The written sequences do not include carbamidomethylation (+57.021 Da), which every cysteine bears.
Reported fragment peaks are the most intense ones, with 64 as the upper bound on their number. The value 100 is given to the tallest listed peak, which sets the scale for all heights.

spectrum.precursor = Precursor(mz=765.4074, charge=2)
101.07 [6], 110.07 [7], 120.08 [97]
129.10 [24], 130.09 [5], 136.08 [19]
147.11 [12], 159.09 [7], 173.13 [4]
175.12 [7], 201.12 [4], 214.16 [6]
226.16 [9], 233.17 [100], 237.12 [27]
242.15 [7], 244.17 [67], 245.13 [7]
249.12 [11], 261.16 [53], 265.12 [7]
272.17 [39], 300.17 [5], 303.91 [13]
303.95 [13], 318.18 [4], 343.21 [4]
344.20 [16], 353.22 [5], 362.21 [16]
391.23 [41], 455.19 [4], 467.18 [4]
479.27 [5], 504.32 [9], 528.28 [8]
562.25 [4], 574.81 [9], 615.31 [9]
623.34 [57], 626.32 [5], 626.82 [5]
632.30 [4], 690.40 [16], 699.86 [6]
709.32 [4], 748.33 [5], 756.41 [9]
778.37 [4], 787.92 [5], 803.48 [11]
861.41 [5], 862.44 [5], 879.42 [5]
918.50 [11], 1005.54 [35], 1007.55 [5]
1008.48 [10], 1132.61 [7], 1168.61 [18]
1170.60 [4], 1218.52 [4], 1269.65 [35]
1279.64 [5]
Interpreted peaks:
120.08	immonium F
129.10	y1-H2O+
130.09	y1-NH3+
136.08	immonium Y
147.11	y1+
159.09	immonium W
226.16	y2-H2O+
233.17	a2+
237.12	internal-TY-CO
244.17	y2+
245.13	internal-FP
249.12	internal-FT
261.16	b2+
265.12	internal-TY
300.17	internal-IW
344.20	b3-H2O+
362.21	b3+
391.23	y3+
467.18	internal-TYSD
504.32	y4+
626.82	y10-NH3++
690.40	y5+
699.86	y11-H2O++
709.32	b6-H2O+
756.41	parent-H2O++
803.48	y6+
918.50	y7+
1005.54	y8+
1008.48	b8-H2O+
1168.61	y9+
1269.65	y10+
Best candidate: LFTYSDIWLFPK (confident)
Mods: none; Molecular formula: C78H108N14O18; Intensity explained: 71%; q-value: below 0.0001; Taxon: Mus musculus

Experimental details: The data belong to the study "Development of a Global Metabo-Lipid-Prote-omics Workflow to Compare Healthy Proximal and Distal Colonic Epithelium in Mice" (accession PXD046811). Source species: Mus musculus. Conditions of this sample: genotype: wild type; health: healthy. The proteins had been digested by trypsin. The instrument was Q Exactive HF-X, and the fragmentation method was HCD.